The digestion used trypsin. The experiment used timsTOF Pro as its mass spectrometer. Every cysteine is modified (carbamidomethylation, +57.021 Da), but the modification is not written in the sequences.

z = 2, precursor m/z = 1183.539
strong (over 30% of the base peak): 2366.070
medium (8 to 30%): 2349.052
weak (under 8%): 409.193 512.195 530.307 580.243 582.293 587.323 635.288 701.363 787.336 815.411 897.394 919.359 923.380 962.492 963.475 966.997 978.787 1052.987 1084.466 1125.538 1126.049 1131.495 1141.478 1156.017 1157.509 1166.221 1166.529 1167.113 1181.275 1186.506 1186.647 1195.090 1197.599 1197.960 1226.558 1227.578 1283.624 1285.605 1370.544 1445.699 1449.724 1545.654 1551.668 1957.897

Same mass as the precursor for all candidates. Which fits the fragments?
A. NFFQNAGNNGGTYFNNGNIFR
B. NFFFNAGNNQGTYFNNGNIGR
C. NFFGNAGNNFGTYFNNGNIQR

C = NFFGNAGNNFGTYFNNGNIQR. b and y ions matched to peaks: 3 for A, 3 for B and 12 for C.

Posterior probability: 99%
Peak identities: {"y(4)": 530.31, "y(5)": 587.32, "y(6)": 701.36, "y(7)": 815.41, "y(8)": 962.49, "y(9)": 1125.54, "y(11)": 1283.62, "y(18)": 1957.90, "y(19)++": 1052.99, "b(3)": 409.19, "b(5)": 580.24, "b(14)": 1551.67, "b(9)-NH3": 919.36, "precursor": 2366.07}